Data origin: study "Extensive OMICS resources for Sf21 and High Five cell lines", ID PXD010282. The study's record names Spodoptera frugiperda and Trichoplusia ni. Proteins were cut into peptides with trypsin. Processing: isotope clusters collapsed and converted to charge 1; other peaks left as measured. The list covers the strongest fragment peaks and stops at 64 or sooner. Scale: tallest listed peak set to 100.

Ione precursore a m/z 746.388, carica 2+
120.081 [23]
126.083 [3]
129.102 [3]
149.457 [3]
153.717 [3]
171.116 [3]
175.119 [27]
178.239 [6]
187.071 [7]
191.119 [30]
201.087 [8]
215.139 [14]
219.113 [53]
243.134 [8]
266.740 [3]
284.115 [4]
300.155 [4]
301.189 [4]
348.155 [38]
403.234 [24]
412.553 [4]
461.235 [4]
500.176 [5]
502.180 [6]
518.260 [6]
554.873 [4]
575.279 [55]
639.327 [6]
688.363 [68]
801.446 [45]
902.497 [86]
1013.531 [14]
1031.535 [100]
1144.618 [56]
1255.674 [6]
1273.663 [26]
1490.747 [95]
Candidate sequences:
* FAELETLLGDIDR 0.99
Formula: C66H106N16O23
Calculated mass: 1490.7617 Da
Bonds covered: 10 of 12
Source protein: Protein crooked neck (LOC113496069, A0A7E5VS49)
Residues: 481-493
Observed mass: 1490.761 Da
Fragment matches:
120.08	Imm-F
175.12	y1+
191.12	a2+
201.09	AE internal
215.14	TL internal
219.11	b2+
243.13	EL internal
348.16	b3+
403.23	y3+
461.24	b4+
518.26	y4+
575.28	y5+
688.36	y6+
801.45	y7+
902.50	y8+
1013.53	y9-H2O+
1031.54	y9+
1144.62	y10+
1273.66	y11+